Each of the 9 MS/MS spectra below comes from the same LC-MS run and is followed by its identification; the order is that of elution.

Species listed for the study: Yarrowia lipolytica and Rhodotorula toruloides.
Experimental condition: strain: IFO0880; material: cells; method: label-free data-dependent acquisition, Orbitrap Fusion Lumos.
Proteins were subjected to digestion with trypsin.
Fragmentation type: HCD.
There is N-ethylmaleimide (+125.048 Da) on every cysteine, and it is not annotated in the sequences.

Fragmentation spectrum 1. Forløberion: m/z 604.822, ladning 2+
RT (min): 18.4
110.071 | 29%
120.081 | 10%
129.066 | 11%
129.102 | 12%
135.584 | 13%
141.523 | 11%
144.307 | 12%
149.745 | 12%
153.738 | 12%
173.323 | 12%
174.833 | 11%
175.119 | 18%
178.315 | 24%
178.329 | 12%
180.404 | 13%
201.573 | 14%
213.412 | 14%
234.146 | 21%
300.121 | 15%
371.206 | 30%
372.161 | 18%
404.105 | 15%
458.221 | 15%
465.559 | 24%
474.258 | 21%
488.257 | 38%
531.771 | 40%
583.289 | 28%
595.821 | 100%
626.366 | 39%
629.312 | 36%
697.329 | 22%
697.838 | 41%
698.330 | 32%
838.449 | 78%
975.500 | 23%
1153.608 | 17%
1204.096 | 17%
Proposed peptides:
1. GRELAVPDHSK (90%)
What each peak is:
mz,ion
595.821,precursor-H2O 2+
838.449,b8
531.771,b10 2+
626.366,b6
488.257,b9 2+
371.206,y3
110.071,H immonium
583.289,y5
975.500,b9
234.146,y2
129.102,y1-H2O

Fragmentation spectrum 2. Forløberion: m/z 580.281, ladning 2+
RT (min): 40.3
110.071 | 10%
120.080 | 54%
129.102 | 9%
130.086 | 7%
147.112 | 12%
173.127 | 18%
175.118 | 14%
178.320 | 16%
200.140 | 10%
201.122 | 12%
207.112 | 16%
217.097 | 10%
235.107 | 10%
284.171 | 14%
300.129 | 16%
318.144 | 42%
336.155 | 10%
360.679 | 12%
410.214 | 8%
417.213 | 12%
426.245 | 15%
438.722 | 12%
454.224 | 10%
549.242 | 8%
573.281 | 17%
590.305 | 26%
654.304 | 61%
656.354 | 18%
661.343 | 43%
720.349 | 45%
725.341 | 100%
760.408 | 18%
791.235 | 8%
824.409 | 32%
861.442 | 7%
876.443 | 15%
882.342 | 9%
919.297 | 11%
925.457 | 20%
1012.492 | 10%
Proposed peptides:
1. FSTVAGQM[+15.9949]FR (99%)
What each peak is:
mz,ion
725.341,y6
654.304,y5
120.080,F immonium
661.343,y6-CH4SO
318.144,b3-H2O
824.409,y7
590.305,y5-CH4SO
925.457,y8
173.127,int TV-CO
760.408,y7-CH4SO
207.112,a2
175.118,y1
417.213,b4-H2O
201.122,int TV
336.155,b3
1012.492,y9
235.107,b2
217.097,b2-H2O
454.224,y8-H2O 2+

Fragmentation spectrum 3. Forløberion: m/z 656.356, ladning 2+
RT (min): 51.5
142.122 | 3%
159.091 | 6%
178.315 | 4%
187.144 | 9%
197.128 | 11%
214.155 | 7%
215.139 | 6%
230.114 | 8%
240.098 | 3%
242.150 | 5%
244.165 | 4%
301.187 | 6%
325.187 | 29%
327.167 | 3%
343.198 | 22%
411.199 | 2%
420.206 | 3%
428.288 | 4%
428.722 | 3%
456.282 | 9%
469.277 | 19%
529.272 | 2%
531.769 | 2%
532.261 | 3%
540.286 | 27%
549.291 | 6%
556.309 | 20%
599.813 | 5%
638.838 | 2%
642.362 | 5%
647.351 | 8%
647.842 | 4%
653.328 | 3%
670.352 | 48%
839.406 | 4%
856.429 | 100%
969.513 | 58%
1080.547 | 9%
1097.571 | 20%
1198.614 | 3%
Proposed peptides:
1. LTQLWNSPAGPK (99%)
What each peak is:
mz,ion
856.429,y8
969.513,y9
670.352,y7
325.187,b3-H2O
540.286,y10-H2O 2+
343.198,b3
1097.571,y10
556.309,y6
469.277,y5
197.128,b2-H2O
187.144,a2
1080.547,y10-NH3
456.282,b4
230.114,int TQ
647.351,precursor-H2O 2+
214.155,int QL-CO
301.187,y3
215.139,b2
549.291,y10 2+
159.091,W immonium
642.362,b5
599.813,y11 2+
242.150,int QL
428.288,a4
244.165,y2
647.842,precursor-NH3 2+
839.406,y8-NH3
1198.614,y11
420.206,y8-NH3 2+
653.328,y7-NH3
327.167,y7-NH3 2+
428.722,y8 2+

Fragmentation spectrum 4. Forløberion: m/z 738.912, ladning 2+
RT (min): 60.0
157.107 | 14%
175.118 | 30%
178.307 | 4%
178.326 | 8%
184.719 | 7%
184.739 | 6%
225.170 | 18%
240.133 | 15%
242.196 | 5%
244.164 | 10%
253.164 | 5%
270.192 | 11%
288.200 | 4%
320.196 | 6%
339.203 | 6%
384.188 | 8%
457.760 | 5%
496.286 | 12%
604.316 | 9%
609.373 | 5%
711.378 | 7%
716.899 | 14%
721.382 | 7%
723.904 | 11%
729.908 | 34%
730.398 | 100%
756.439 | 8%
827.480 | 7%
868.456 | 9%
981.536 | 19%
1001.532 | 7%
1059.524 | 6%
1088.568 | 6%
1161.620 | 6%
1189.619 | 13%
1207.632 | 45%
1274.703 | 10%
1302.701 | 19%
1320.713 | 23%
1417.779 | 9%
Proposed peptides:
1. RLPELFASSSTLR (99%)
What each peak is:
mz,ion
730.398,precursor-NH3 2+
1207.632,y11
729.908,precursor-H2O 2+
175.118,y1
1320.713,y12
981.536,y9
1302.701,b12
157.107,y1-H2O
1189.619,b11
496.286,b4
270.192,b2
1274.703,a12
604.316,y11 2+
868.456,y8
756.439,b6
721.382,y7
827.480,b7
1001.532,b9
1161.620,a11
1088.568,b10
242.196,a2
609.373,b5
253.164,b2-NH3
457.760,b8 2+
288.200,y2

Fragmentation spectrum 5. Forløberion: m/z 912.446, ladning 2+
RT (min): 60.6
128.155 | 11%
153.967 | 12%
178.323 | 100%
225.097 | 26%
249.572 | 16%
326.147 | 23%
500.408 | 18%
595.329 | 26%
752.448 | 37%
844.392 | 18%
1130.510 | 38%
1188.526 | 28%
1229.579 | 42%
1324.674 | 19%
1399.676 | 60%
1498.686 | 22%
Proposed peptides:
1. SHTVGIVGCPFSGGQPR (90%)
What each peak is:
mz,ion
1399.676,y13
1229.579,y11
1130.510,y10
225.097,b2
595.329,b6
326.147,b3

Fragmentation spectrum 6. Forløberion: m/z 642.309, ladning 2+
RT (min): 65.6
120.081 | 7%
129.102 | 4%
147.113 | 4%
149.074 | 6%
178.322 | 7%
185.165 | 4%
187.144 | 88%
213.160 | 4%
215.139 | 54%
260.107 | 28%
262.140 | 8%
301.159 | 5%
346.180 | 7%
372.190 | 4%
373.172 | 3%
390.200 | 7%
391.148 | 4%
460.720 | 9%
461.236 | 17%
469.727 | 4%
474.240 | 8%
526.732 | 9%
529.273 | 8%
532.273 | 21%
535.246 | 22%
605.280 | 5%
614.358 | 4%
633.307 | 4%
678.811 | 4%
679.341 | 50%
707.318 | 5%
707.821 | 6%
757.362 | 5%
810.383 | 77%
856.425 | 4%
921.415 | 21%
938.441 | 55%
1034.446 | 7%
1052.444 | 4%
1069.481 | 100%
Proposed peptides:
1. TLMQMFAAQDK (99%)
What each peak is:
mz,ion
1069.481,y9
187.144,a2
810.383,y7
938.441,y8
215.139,b2
679.341,y6
260.107,int MQ
535.246,y9 2+
921.415,y8-NH3
532.273,y5
461.236,y4
526.732,y9-NH3 2+
460.720,y8-H2O 2+
474.240,b4
262.140,y2
390.200,y3
120.081,F immonium
346.180,b3
605.280,b5
391.148,int MQM
129.102,y1-H2O
633.307,precursor-H2O 2+
147.113,y1
469.727,y8 2+
372.190,y3-H2O
373.172,y3-NH3

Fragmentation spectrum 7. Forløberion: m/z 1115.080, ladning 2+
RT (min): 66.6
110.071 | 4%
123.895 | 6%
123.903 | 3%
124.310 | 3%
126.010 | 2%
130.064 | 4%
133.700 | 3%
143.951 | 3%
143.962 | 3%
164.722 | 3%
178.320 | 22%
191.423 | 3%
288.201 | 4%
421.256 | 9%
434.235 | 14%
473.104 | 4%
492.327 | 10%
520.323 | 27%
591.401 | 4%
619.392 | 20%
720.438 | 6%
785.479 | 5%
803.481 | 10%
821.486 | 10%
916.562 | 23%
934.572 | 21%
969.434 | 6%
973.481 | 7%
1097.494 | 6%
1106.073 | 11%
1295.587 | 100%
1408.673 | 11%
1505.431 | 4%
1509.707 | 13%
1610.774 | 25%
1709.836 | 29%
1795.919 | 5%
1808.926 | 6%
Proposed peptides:
1. GILHVVTTLPTGAGEAYDASTR (90%)
What each peak is:
mz,ion
1295.587,y13
1709.836,y17
520.323,b5
1610.774,y16
916.562,b9-H2O
934.572,b9
619.392,b6
434.235,y4
1509.707,y15
1106.073,precursor-H2O 2+
1408.673,y14
492.327,a5
803.481,b8-H2O
821.486,b8
421.256,b4
973.481,y19 2+
1097.494,y11
720.438,b7
969.434,y9
1795.919,b18
591.401,a6
110.071,H immonium

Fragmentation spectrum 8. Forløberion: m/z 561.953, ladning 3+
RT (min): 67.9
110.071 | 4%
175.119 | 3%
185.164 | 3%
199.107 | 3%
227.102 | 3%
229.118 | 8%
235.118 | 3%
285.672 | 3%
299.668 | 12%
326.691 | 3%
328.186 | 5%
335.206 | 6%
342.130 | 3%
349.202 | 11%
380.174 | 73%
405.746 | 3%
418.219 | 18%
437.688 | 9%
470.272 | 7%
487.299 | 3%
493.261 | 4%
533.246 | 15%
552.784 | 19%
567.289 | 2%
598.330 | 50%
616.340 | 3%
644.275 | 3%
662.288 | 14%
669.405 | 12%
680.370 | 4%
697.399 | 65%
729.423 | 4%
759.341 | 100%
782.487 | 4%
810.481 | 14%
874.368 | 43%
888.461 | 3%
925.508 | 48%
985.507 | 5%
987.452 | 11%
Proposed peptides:
1. ARELQVLDPEDWGR (99%)
What each peak is:
mz,ion
759.341,y6
380.174,y6 2+
697.399,b6
598.330,b5
925.508,b8
874.368,y7
418.219,y3
533.246,y4
662.288,y5
810.481,b7
299.668,b5 2+
669.405,a6
987.452,y8
349.202,b6 2+
437.688,y7 2+
229.118,int LD
470.272,b4
328.186,int VLD
680.370,b6-NH3
782.487,a7
405.746,b7 2+
227.102,int PE
342.130,int DPE
199.107,int PE-CO
175.119,y1
644.275,y5-H2O

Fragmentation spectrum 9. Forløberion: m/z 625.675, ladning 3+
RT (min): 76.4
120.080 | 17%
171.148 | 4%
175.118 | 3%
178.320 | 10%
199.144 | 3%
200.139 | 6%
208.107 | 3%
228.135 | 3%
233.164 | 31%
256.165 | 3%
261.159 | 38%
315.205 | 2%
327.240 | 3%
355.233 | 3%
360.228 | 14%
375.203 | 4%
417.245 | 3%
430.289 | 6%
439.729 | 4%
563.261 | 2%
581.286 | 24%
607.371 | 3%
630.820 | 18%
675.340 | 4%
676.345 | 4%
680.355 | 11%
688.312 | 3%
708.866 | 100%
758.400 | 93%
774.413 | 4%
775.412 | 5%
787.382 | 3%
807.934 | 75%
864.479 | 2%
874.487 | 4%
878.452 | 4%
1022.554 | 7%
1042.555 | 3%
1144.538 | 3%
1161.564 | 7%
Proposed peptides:
1. FLVVGVVPADEFGDVRR (99%)
What each peak is:
mz,ion
708.866,y13 2+
758.400,y14 2+
807.934,y15 2+
261.159,b2
233.164,a2
581.286,y10 2+
630.820,y11 2+
120.080,F immonium
360.228,b3
680.355,y12 2+
1161.564,y10
430.289,y3
375.203,y6 2+
439.729,y7 2+
878.452,y7
171.148,int VV-CO
175.118,y1
256.165,int VVG
355.233,int VVGV
1144.538,y10-NH3
199.144,int VV
864.479,y16 2+